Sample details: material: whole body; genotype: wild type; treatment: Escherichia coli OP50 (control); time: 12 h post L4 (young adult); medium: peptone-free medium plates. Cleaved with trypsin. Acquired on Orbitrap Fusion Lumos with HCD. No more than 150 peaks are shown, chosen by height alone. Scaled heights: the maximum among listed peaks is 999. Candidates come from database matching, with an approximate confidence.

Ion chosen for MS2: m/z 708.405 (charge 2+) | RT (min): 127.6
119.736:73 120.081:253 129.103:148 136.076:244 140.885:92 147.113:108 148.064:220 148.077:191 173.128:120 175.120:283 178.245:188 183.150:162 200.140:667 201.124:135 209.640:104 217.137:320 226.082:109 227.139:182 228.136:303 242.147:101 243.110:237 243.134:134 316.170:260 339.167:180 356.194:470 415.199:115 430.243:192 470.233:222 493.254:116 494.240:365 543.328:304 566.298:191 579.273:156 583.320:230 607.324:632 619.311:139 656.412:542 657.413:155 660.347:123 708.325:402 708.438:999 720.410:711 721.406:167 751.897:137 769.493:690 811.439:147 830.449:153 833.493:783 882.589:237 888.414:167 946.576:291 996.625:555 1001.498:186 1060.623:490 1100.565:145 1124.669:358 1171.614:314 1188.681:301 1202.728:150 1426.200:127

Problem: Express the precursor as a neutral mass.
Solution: Neutral mass: 1414.795 Da; formula: (m/z − 1.00728) × 2.

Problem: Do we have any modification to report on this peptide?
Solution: Yes. To report: oxidation on M11.

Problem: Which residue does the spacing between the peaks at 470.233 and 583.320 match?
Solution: A gap of 113.087 fits leucine or isoleucine (L/I), residue mass 113.084.

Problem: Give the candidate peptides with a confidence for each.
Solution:
1. NLQNLLILTAM[Oxidation]R, firm

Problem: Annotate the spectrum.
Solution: y1 (175.12), a2 (200.14), b2 (228.14), QN internal (243.11), b3-NH3 (339.17), b3 (356.19), y4-CH4SO (430.24), b4 (470.23), y4 (494.24), y5-CH4SO (543.33), b5-NH3 (566.30), b5 (583.32), y5 (607.32), y6-CH4SO (656.41), y6-CH4SO M+1 (657.41), y6 (720.41), y7-CH4SO (769.49), y7 (833.49), y8 (946.58), y9-CH4SO (996.63), y9 (1060.62), y10 (1188.68)

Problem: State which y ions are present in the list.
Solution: y1, y4, y5, y6, y7, y8, y9 and y10.